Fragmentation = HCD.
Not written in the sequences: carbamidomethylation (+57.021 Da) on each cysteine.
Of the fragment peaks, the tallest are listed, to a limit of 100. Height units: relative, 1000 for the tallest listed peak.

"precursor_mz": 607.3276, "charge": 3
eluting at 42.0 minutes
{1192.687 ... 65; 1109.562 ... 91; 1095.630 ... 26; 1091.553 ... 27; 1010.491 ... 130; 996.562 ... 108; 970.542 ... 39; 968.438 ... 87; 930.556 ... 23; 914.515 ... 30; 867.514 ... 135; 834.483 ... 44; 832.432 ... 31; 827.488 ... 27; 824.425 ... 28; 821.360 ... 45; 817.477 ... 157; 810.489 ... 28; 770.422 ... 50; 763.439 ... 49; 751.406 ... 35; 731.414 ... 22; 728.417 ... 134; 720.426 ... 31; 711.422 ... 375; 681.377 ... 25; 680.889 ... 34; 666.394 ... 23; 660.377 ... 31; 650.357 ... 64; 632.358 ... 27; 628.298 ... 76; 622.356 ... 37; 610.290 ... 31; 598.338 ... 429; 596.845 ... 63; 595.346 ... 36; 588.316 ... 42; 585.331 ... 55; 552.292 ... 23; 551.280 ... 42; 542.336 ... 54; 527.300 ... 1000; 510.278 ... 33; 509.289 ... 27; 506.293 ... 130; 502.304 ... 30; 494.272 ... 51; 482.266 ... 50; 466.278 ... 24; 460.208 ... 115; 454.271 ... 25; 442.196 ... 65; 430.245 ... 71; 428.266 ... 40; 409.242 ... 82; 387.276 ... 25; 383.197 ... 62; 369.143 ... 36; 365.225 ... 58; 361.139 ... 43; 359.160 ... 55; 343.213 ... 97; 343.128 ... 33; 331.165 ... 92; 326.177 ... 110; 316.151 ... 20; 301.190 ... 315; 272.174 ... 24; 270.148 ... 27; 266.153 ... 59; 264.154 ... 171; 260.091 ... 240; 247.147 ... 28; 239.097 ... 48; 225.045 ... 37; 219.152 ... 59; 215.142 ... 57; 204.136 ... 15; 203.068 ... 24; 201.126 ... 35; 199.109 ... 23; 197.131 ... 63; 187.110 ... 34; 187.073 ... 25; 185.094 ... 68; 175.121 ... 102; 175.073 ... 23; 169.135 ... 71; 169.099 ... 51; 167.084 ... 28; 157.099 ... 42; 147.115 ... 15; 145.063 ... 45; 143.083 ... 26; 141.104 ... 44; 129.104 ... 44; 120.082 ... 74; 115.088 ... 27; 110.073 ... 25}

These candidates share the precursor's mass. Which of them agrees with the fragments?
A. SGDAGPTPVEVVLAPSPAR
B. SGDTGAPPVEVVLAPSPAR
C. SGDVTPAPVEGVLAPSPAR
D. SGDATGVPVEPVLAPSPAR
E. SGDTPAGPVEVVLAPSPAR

SGDVTPAPVEGVLAPSPAR, choice C. b and y ions matched in the spectrum: 12 for A, 14 for B, 24 for C, 14 for D and 13 for E.

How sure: 99%
Peak identities: 129.10 is int GV-28, 141.10 is int PA-28, 145.06 is b2, 157.10 is int GV, 167.08 is int PS-18, 169.10 is int PA, 169.14 is int PV-28, 175.12 is y1, 185.09 is int PS, 187.07 is int EG, 197.13 is int PV, 199.11 is int TP, 201.13 is int VT, 260.09 is b3, 264.15 is y5^2+, 266.15 is int PAP, 270.15 is int TPA, 326.18 is int PVE, 331.17 is a4, 343.21 is y3, 359.16 is b4, 365.23 is int PAPV, 383.20 is int PVEG, 430.25 is y4, 442.20 is b5-18, 460.21 is b5, 482.27 is int PVEGV, 509.29 is y5-18, 510.28 is y5-17, 527.30 is y5, 596.85 is y12^2+, 598.34 is y6, 610.29 is b7-18, 628.30 is b7, 632.36 is y13^2+, 680.89 is y14^2+, 711.42 is y7, 731.41 is y15^2+, 810.49 is y8, 824.43 is b9, 867.51 is y9, 996.56 is y10, 1010.49 is b11, 1091.55 is b12-18, 1095.63 is y11, 1109.56 is b12, 1192.69 is y12